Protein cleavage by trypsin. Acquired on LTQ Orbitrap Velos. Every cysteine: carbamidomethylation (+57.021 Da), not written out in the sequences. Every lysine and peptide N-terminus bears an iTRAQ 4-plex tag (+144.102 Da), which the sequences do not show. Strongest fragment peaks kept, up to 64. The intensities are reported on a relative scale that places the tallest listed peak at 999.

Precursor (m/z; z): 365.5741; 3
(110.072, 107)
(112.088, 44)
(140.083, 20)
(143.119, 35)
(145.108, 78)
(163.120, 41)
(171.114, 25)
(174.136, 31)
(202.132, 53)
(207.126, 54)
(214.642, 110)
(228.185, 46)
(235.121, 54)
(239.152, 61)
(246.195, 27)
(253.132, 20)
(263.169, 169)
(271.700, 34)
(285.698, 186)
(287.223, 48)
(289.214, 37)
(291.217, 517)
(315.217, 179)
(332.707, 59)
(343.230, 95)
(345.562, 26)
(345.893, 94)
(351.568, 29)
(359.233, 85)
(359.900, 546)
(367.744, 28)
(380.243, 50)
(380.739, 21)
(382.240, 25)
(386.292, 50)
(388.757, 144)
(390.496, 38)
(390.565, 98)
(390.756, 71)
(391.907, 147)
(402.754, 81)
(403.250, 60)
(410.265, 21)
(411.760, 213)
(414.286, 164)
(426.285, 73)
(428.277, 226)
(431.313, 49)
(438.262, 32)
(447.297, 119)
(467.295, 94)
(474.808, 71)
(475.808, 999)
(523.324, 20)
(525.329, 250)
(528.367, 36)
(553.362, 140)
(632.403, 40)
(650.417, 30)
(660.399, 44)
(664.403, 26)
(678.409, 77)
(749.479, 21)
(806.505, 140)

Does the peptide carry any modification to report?
The answer is no.

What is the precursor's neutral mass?
1093.700 Da, found by subtracting 1.00728 from the m/z and multiplying the difference by 3.

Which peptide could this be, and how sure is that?
GLVRPHK
Probability correct: 99%

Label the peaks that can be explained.
p-NH3^3+ 359.900
y1 291.217
y3 525.329
y2 428.277
b4^2+ 285.698
b2 315.217
y3^2+ 263.169
b3 414.286
b4-NH3 553.362
y6^2+ 447.297
y2^2+ 214.642
imm(H) 110.072
b6^2+ 402.754
y5^2+ 390.756
y4-NH3^2+ 332.707
int PH 235.121
int PH-CO 207.126
b1 202.132
a3 386.292
a2 287.223
imm(R-NH3) 112.088
a1 174.136
b5-NH3 650.417
y4-NH3 664.403
y5-NH3^2+ 382.240
y2-H2O 410.265

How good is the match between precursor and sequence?
+3.7 ppm, based on a calculated m/z of 365.5727.

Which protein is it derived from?
Probable ATP-dependent RNA helicase DDX56 (DDX56, Q9NY93), residues 503 to 509.